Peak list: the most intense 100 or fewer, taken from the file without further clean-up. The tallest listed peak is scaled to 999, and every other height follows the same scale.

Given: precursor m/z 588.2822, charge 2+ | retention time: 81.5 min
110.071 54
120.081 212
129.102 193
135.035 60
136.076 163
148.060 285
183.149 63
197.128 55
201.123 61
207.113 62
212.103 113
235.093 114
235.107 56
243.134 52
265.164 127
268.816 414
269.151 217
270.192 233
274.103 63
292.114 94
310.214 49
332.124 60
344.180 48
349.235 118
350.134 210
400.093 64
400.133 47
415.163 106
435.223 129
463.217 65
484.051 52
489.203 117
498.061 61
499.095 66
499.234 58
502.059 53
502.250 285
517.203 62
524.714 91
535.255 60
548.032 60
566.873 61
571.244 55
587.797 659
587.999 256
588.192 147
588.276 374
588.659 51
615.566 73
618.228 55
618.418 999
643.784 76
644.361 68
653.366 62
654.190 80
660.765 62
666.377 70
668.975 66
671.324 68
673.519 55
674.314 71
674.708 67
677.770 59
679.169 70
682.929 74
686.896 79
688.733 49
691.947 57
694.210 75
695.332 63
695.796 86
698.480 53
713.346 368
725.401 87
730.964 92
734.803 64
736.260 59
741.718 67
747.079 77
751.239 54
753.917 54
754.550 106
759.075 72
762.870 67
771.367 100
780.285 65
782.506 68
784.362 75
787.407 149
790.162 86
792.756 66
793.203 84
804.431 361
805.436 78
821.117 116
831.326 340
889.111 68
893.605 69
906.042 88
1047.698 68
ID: FSDIPNPIGSE
Estimated confidence: 99%
PTMs: none
Molecular formula: C52H78N12O19
Theoretical neutral mass: 1174.5506 Da
Precursor error: -0.7 ppm
Matched intensity: 19%
Measured neutral mass: 1174.550 Da
Order not shown by the fragments: F1-S2, P5-N6
Ions assigned: y1 +E at 148.06; y2 +S at 235.09; y3 +G at 292.11; y5 +PI at 502.25; y7 +PN at 713.35; b2 +FS at 235.11; b3 +D at 350.13; b4 +I at 463.22; b6 +PN at 674.31; b7 +P at 771.37; y3-18 at 274.10; y7-18 at 695.33; b3-18 at 332.12; a2 at 207.11; a4 at 435.22; immonium F at 120.08

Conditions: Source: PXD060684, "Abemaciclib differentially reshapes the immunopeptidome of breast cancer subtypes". Organism(s): Homo sapiens. Conditions of this sample: strain: CAMA-1; material: cell line; health: breast adenocarcinoma (HR+); treatment: abemaciclib. These peptides were analyzed without prior protease digestion. The mass spectrometer used for acquisition was LTQ FT.